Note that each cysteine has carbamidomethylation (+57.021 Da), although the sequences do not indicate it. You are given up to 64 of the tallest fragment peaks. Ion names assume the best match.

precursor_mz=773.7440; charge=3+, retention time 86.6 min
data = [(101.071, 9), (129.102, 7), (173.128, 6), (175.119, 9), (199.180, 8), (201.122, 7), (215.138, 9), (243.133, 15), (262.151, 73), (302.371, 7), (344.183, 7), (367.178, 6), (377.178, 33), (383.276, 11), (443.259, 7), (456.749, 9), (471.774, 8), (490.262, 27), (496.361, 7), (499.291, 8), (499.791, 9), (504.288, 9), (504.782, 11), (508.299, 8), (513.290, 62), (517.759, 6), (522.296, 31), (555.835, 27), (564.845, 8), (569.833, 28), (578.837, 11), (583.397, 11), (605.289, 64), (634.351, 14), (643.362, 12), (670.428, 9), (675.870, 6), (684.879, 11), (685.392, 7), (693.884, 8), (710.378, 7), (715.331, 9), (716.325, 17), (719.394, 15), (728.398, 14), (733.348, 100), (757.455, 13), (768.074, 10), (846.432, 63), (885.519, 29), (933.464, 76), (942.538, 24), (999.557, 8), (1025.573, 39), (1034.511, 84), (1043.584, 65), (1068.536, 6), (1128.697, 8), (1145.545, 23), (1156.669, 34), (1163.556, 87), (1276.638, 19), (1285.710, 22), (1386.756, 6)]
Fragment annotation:
* 175.119 = y1 +R
* 262.151 = y2 +S
* 377.178 = y3 +D
* 490.262 = y4 +I
* 605.289 = y5 +D
* 733.348 = y6 +Q
* 367.178 = y6(2+)
* 846.432 = y7 +L
* 933.464 = y8 +S
* 1034.511 = y9 +T
* 517.759 = y9(2+)
* 1163.556 = y10 +E
* 1276.638 = y11 +I
* 383.276 = b3 +LLR
* 496.361 = b4 +L
* 583.397 = b5 +S
* 670.428 = b6 +S
* 757.455 = b7 +S
* 885.519 = b8 +Q
* 443.259 = b8(2+)
* 942.538 = b9 +G
* 471.774 = b9(2+)
* 1043.584 = b10 +T
* 522.296 = b10(2+)
* 1156.669 = b11 +I
* 578.837 = b11(2+)
* 1285.710 = b12 +E
* 643.362 = b12(2+)
* 1386.756 = b13 +T
* 693.884 = b13(2+)
* 715.331 = y6-H2O
* 716.325 = y6-NH3
* 1145.545 = y10-H2O
* 1025.573 = b10-H2O
* 513.290 = b10-H2O(2+)
* 569.833 = b11-H2O(2+)
* 634.351 = b12-H2O(2+)
* 684.879 = b13-H2O(2+)
* 728.398 = b14-H2O(2+)
* 199.180 = a2
* 768.074 = precursor-NH3(3+)
* 173.128 = internal-LS-CO
* 201.122 = internal-LS
* 215.138 = internal-TI
* 243.133 = internal-IE
* 344.183 = internal-TIE
* 101.071 = immonium Q
First choice: LLRLSSSQGTIETSLQDIDSR (near certain, 99%)
Modified residues: none | Formula: C96H167N29O37 | Calculated monoisotopic mass: 2318.2078 Da | Share of listed intensity explained: 89% | Bonds covered: 18 of 20 | Protein's organism: Homo sapiens | Stretches of unproven order: L1-R3

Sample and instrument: The sample is from Homo sapiens. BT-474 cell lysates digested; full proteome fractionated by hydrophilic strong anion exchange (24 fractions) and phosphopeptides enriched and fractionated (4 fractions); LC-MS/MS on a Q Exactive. Sample details: material: cultured breast cancer cells. Proteolytic enzyme: trypsin. Fragmentation = HCD.